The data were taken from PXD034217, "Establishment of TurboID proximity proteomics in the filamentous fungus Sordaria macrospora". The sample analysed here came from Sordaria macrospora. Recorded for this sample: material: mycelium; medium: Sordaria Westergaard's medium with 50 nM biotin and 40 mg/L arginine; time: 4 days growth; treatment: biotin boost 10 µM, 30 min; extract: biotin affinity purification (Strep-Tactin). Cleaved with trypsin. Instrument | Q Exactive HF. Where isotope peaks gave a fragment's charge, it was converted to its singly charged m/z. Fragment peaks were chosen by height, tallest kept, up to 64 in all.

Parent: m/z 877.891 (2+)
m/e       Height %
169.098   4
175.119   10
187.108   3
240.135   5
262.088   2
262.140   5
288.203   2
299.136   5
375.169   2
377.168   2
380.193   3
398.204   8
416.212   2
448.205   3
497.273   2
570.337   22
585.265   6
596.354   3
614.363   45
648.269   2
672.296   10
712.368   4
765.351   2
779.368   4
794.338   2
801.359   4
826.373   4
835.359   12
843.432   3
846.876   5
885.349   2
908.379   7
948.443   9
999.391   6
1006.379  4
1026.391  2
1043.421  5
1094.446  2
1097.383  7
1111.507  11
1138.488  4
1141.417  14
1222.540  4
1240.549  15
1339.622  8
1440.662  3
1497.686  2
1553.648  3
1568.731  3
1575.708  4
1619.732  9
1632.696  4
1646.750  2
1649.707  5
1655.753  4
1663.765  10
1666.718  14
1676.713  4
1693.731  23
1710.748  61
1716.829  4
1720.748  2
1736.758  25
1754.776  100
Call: TC(cam)LLEQENDPTQLR with a potassium ion in place of a proton (+37.956 Da); the site is not settled, probable
Protein: Biotin carboxylase (SMACR_09567, A0A8S8ZG96)
Location: 683-696
Observed mass: 1753.767 Da
Marked peaks: 175.119 (y1), 262.088 (b2), 288.203 (y2), 375.169 (b3), 596.354 (y5-H2O), 614.363 (y5), 712.368 (y6-NH3), 843.432 (y7), 1026.391 (b8), 1138.488 (y9), 1141.417 (b9), 1754.776 (prec)